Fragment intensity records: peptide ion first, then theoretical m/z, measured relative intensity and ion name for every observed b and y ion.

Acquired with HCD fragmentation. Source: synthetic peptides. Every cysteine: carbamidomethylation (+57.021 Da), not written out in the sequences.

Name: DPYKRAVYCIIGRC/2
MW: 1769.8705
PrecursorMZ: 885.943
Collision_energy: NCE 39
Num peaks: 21
179.05 18 y1
213.09 7 b2
335.15 2 y2
376.15 3 b3
392.17 7 y3
505.26 5 y4
577.28 1 b9^2+
618.34 6 y5
634.32 4 y10^2+
690.36 1 b11^2+
698.37 6 y11^2+
731.38 3 b6
778.37 7 y6
779.90 3 y12^2+
796.92 2 b13^2+
828.43 100 y13^2+
830.45 1 b7
941.43 13 y7
1040.50 9 y8
1111.54 18 y9
1379.71 3 b11

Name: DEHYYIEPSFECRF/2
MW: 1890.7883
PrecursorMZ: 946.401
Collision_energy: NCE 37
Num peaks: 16
245.08 2 b2
322.19 4 y2
382.14 100 b3
482.22 16 y3
545.20 28 b4
611.26 2 y4
708.26 11 b5
758.33 3 y5
821.35 2 b6
845.36 2 y6
942.41 54 y7
950.39 1 b7
1071.46 16 y8
1184.54 17 y9
1347.60 19 y10
1510.67 4 y11

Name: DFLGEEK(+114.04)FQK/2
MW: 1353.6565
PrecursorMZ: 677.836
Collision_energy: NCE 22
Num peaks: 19
147.11 16 y1
263.10 45 b2
275.17 5 y2
376.19 18 b3
422.24 13 y3
433.21 8 b4
490.25 4 y7^2+
546.79 75 y8^2+
562.25 7 b5
620.32 18 y9^2+
664.38 11 y4
691.29 4 b6
793.42 21 y5
922.46 14 y6
933.43 13 b7
979.48 100 y7
1080.50 6 b8
1092.57 23 y8
1208.56 17 b9

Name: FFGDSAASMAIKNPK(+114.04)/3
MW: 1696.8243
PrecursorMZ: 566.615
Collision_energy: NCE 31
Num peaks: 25
131.08 3 y1^2+
261.16 17 y1
295.14 32 b2
300.68 3 y4^2+
358.21 56 y2
392.74 11 y6^2+
458.26 9 y7^2+
467.19 7 b4
501.77 9 y8^2+
537.29 8 y9^2+
572.81 6 y10^2+
600.35 92 y4
625.26 10 b6
673.84 7 y12^2+
696.30 10 b7
702.35 27 y13^2+
713.43 81 y5
775.89 16 y14^2+
783.33 11 b8
784.47 100 y6
915.51 36 y7
985.41 3 b10
1002.54 65 y8
1073.58 30 y9
1144.61 3 y10

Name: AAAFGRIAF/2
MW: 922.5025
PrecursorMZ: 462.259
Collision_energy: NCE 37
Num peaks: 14
143.08 91 b2
166.09 24 y1
214.12 16 b3
237.12 6 y2
350.21 1 y3
355.70 4 y6^2+
506.31 4 y4
563.33 100 y5
574.31 10 b6
687.39 4 b7
710.40 80 y6
758.43 2 b8
781.44 71 y7
852.47 11 y8

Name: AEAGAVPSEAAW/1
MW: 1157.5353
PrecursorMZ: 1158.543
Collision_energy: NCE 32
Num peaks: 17
201.09 9 b2
205.10 5 y1
272.12 13 b3
276.13 7 y2
329.15 14 b4
347.17 2 y3
400.18 38 b5
476.21 3 y4
499.25 19 b6
563.25 2 y5
596.30 2 b7
660.30 100 y6
683.34 2 b8
759.37 7 y7
812.38 2 b9
883.42 3 b10
954.45 2 b11

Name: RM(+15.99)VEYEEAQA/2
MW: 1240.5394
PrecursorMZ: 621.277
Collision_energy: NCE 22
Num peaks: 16
218.11 42 y2
289.15 12 y3
304.14 1 b2
403.21 5 b3
412.68 10 b6^2+
418.19 4 y4
477.21 74 b7^2+
512.72 100 b8^2+
532.25 12 b4
547.24 2 y5
576.75 46 b9^2+
695.32 14 b5
710.30 2 y6
824.36 24 b6
953.40 50 b7
1024.44 48 b8

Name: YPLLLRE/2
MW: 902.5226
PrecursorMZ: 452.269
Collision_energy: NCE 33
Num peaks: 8
261.12 8 b2
304.16 3 y2
370.74 48 y6^2+
374.21 2 b3
417.25 20 y3
530.33 84 y4
643.41 100 y5
740.47 52 y6

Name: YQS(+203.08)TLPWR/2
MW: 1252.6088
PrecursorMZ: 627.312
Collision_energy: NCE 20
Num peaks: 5
292.13 100 b2
458.25 51 y3
571.34 11 y4
672.38 19 y5
962.49 37 y6

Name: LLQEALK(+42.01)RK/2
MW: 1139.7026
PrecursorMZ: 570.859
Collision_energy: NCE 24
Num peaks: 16
147.11 13 y1
227.18 16 b2
303.21 6 y2
355.23 14 b3
457.77 100 y7^2+
473.32 8 y3
484.28 7 b4
497.81 7 b8^2+
514.32 51 y8^2+
555.31 3 b5
586.40 18 y4
657.44 31 y5
786.48 44 y6
838.50 3 b7
914.54 51 y7
994.60 11 b8